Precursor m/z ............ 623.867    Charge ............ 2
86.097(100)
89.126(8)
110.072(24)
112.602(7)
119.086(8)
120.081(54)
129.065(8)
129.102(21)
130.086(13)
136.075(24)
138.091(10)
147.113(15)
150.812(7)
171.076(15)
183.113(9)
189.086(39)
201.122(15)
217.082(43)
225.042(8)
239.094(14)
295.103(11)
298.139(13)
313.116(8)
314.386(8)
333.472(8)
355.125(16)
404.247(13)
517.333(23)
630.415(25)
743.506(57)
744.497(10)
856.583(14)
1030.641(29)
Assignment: TDSSILILSGLK (99%)
Chemical formula: C55H99N13O19; Theoretical neutral mass: 1245.7180 Da; Matched intensity: 62%; Bond coverage: 7 of 11; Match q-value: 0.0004; Stretches of unproven order: T1-D2, S9-L11
Peak annotations: 147.113: y1 | 404.247: y4 | 517.333: y5 | 630.415: y6 | 743.506: y7 | 856.583: y8 | 1030.641: y10 | 217.082: b2 | 129.102: y1-H2O | 130.086: y1-NH3 | 189.086: a2 | 183.113: internal SI-H2O | 201.122: internal SI | 86.097: imm(L/I)

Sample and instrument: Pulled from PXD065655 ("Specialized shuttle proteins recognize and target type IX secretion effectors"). The sample is from Flavobacterium johnsoniae. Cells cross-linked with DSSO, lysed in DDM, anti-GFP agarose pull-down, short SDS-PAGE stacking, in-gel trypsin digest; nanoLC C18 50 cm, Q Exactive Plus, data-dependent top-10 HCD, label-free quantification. Sample details: strain: CJ1827 (streptomycin-resistant derivative of ATCC 17061); material: cell lysate; medium: Casitone Yeast Extract (CYE); extract: anti-GFP co-immunoprecipitation after DSSO cross-linking. Protease used: trypsin. The measurements were made on Q Exactive Plus. Peaks come from MaxQuant's processed lists, in which most multiply charged fragments are given as 1+.